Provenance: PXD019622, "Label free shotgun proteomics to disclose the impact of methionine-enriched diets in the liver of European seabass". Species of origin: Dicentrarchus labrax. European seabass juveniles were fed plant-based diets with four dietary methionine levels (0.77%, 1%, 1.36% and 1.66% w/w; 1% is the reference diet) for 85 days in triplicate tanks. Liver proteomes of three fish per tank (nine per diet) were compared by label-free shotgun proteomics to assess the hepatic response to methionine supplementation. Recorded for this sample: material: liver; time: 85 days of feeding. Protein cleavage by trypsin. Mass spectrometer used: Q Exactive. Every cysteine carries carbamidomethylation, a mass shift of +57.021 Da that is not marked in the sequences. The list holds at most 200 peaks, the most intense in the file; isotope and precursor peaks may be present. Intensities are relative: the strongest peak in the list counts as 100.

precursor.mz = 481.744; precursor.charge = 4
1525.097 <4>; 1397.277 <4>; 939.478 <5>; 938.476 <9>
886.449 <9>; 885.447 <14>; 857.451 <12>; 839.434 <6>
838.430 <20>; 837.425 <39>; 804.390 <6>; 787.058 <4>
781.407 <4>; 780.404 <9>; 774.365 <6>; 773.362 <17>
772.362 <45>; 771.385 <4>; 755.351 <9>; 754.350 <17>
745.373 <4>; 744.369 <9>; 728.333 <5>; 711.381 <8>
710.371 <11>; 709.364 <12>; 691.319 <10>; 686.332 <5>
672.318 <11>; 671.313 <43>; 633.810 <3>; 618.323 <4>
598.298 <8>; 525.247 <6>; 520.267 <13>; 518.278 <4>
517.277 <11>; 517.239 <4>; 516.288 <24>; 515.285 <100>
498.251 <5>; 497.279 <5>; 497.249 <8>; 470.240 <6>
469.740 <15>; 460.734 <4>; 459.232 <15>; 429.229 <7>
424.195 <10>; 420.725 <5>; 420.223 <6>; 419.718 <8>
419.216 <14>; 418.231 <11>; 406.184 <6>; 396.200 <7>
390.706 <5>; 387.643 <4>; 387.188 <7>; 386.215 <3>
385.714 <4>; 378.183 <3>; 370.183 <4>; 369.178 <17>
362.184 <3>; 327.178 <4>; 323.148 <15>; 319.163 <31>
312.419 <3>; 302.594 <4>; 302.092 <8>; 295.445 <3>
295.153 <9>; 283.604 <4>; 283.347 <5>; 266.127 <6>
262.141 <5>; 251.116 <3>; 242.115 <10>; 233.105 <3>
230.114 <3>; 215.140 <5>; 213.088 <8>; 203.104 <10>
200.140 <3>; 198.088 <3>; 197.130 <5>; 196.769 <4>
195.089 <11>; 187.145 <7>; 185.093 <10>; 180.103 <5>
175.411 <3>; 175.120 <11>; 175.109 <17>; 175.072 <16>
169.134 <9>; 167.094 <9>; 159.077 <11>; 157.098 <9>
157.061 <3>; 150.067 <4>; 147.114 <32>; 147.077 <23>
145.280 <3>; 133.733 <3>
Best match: SSQRPDTLTTGAGHPVGDK
Estimated probability: 99%
Not ruled out: none found
Mods: none | Formula: C79H130N26O30 | Calculated mass: 1922.9446 Da | Bonds covered: 14 of 18 | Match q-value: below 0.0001 | Species: Dicentrarchus labrax | Residues the ladder does not order: Q3-R4, P5-D6, G13-H14
Explained peaks: 147.077 a2+, 147.114 y1+, 157.061 b2-H2O+, 157.098 internal VG, 159.077 internal TG, 167.094 internal GH-CO, 169.134 internal PV-CO, 175.072 b2+, 175.109 internal TT-CO, 185.093 internal PD-CO, 187.145 internal TL-CO, 195.089 internal GH, 197.130 internal PV, 203.104 internal TT, 213.088 internal PD, 215.140 internal TL, 230.114 internal TGA, 262.141 y2+, 266.127 internal AGH, 319.163 y3+, 323.148 internal GAGH, 369.178 internal PVGD, 370.183 internal PVGD isotope, 390.706 y8++, 418.231 y4+, 419.216 y9++, 419.718 y9++ isotope, 420.223 y9++ 2nd isotope, 420.725 y9++ 3rd isotope, 459.232 b4+, 460.734 y10-H2O++, 469.740 y10++, 470.240 internal RPDT, 497.249 internal QRPD, 497.279 y5-H2O+, 498.251 internal QRPD isotope, 515.285 y5+, 516.288 y5+ isotope, 520.267 y11++, 618.323 y13-H2O++, 671.313 b6+, 672.318 b6+ isotope, 709.364 y7+, 710.371 y7+ isotope, 711.381 y7+ 2nd isotope, 744.369 a7+, 745.373 a7+ isotope, 754.350 b7-H2O+, 755.351 b7-H2O+ isotope, 772.362 b7+, 773.362 b7+ isotope, 774.365 b7+ 2nd isotope, 780.404 y8+, 781.407 y8+ isotope, 837.425 y9+, 838.430 y9+ isotope, 839.434 y9+ 2nd isotope, 857.451 a8+, 885.447 b8+, 886.449 b8+ isotope, 938.476 y10+, 939.478 y10+ isotope